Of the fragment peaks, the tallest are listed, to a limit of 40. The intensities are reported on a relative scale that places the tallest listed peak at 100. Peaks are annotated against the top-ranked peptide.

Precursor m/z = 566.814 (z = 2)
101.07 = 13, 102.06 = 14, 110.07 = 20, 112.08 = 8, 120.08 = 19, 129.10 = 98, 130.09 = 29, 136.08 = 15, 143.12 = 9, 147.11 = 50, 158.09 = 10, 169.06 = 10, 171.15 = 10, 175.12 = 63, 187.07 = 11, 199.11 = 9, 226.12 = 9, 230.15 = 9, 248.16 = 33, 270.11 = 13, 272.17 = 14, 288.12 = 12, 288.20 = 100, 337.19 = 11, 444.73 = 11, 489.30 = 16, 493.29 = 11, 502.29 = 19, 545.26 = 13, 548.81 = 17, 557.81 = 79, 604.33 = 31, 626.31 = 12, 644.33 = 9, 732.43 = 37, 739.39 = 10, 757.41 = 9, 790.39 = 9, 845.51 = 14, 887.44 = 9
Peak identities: y1 +K (147.11), y2 +T (248.16), y4 +IQ (489.30), y5 +D (604.33), y6 +K (732.43), y7 +L (845.51), y9²⁺ +GT (502.29), b2 +EG (187.07), b3 +T (288.12), b6 +LKD (644.33), b7 +I (757.41), y1-H2O (129.10), y1-NH3 (130.09), y2-H2O (230.15), y9-H2O²⁺ (493.29), b2-H2O (169.06), b3-H2O (270.11), b6-H2O (626.31), b7-H2O (739.39), a1 (102.06), precursor-H2O²⁺ (557.81), imm. Q (101.07)
Possible peptides:
1) EGTLKDIQTK | confident, 99%
Mods: none
Molecular formula: C48H85N13O18
Calculated monoisotopic mass: 1131.6136 Da
Protein match: ATP-binding cassette sub-family C member 9 (Abcc9, P70170)
Taxon: Mus musculus
Order taken from the database: none

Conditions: Organism of origin: Mus musculus. Recorded for this sample: genotype: wild type; material: skeletal muscle; extract: integral membrane fraction (carbonate-extracted); time: adult. enzyme=trypsin.